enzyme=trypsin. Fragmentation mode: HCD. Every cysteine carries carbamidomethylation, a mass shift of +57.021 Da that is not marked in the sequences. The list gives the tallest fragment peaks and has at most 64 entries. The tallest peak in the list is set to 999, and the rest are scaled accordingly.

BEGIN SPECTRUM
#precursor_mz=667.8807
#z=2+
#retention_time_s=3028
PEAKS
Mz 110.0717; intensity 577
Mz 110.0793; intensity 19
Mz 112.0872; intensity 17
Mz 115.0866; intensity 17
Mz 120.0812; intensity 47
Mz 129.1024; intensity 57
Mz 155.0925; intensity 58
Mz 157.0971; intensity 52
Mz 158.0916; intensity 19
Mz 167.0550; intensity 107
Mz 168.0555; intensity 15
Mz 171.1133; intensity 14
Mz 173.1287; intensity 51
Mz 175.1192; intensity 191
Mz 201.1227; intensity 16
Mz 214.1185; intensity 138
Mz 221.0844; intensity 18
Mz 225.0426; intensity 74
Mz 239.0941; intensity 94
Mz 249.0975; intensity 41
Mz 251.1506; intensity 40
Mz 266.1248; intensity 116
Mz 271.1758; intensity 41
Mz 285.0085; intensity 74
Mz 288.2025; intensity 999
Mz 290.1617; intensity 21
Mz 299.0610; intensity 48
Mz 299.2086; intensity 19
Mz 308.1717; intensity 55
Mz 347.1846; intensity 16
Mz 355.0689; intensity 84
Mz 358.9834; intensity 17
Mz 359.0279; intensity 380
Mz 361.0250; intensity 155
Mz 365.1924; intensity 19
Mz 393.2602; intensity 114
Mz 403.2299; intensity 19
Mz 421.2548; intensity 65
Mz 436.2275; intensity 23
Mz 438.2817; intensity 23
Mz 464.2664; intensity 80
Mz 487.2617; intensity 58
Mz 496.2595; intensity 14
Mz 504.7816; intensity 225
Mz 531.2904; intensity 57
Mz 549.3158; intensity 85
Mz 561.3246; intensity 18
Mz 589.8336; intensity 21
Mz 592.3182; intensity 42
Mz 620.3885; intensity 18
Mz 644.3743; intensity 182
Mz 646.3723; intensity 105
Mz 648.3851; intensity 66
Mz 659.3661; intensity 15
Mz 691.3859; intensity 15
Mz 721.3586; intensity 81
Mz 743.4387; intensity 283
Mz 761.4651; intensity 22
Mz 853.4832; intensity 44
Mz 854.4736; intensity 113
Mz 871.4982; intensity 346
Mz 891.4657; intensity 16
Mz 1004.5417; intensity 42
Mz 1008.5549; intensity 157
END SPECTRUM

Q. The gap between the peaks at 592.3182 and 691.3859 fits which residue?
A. A gap of 99.0677 fits valine (V), residue mass 99.0684.

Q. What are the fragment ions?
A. 110.0717: immonium H; 112.0872: immonium R-NH3; 129.1024: a1; 157.0971: b1; 158.0916: y1-NH3; 171.1133: int. GL; 175.1192: y1; 214.1185: b2; 251.1506: int. LH; 266.1248: int. HQ; 271.1758: y2-NH3; 288.2025: y2; 299.2086: a3; 308.1717: int. GLH; 365.1924: int. HQV; 403.2299: y3; 436.2275: int. GLHQ; 464.2664: b4; 504.7816: y8^2; 531.2904: y4; 561.3246: y9^2; 589.8336: y10^2; 592.3182: b5; 644.3743: y5; 659.3661: precursor-NH3^2; 691.3859: b6; 743.4387: y6; 853.4832: y7-H2O; 854.4736: y7-NH3; 871.4982: y7; 1008.5549: y8

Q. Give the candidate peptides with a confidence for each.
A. (carb)-LGLHQVLQDLR [high, 99%]

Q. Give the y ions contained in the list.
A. y1, y2, y3, y4, y5, y6, y7, y8, y9 and y10.